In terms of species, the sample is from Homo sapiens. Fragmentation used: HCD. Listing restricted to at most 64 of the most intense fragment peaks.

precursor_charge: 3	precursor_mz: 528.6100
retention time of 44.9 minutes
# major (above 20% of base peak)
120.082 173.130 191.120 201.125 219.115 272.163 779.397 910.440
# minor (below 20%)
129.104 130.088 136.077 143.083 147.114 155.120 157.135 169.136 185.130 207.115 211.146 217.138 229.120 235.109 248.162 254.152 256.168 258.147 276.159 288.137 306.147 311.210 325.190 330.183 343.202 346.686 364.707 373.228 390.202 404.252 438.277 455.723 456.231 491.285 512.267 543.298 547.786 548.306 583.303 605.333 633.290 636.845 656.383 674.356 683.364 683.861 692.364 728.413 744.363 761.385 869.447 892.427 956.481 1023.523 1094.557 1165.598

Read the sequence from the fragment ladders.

Precursor neutral mass is 1582.808 Da (m/z 528.6100, charge state 3+).

With water plus a proton (19.018) as the starting point, the y ladder from the C-terminus reads:
y1 147.114: +128.096 = K
y2 276.159: +129.045 = E
y3 404.252: +128.093 = K
y4 491.285: +87.033 = S
y5 548.306: +57.021 = G
y6 605.333: +57.027 = G
y7 692.364: +87.031 = S
y8 779.397: +87.033 = S
y9 910.440: +131.043 = M
y10 1023.523: +113.083 = L/I
y11 1094.557: +71.034 = A
y12 1165.598: +71.041 = A
Delta (MH+ - last y): 418.22 = a gap, left open

b series read N-terminus first; origin at a proton (1.007):
b2 219.115: +218.108 = perhaps A + F (order unknown)
b3 306.147: +87.032 = S

The complement of y 1165.598 lies 113.08 from b 306.147: L/I

Result: (218.108 Da)SLAALMSSGGSKEK, incomplete where a mass is shown. Each L may be isoleucine.

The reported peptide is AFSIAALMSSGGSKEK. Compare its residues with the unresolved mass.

AF weighs 218.106, for the gap of 218.108.
Peptide mass: 1582.802 Da (calculated).

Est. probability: 99%
Peak identities:
immonium F: 120.082
a2: 191.120
y8: 779.397
y9: 910.440
internal SI-CO: 173.130
internal SI: 201.125
internal SIA: 272.163
b2: 219.115
y7: 692.364
internal IAA: 256.168
y6: 605.333
y10: 1023.523
y1-H2O: 129.104
y12 2+: 583.303
b3-H2O: 288.137
internal SIAA: 343.202
internal IA: 185.130
internal SIA-H2O: 254.152
y12: 1165.598
y11: 1094.557
y14 2+ isotope: 683.861
b3: 306.147
y5: 548.306
internal IA-CO: 157.135
y14 2+: 683.364
b7-H2O: 656.383
y10 2+: 512.267
y1: 147.114
y9-H2O: 892.427
y11 2+: 547.786
y1-NH3: 130.088
y9 2+: 455.723
b6-H2O: 543.298
y2-H2O: 258.147
y2: 276.159
y8-H2O: 761.385
y7-H2O: 674.356
internal FS: 235.109
internal AA: 143.083
internal GGSK: 330.183
y8 2+: 390.202
y7 2+: 346.686
internal FS-CO: 207.115
y4: 491.285
y3: 404.252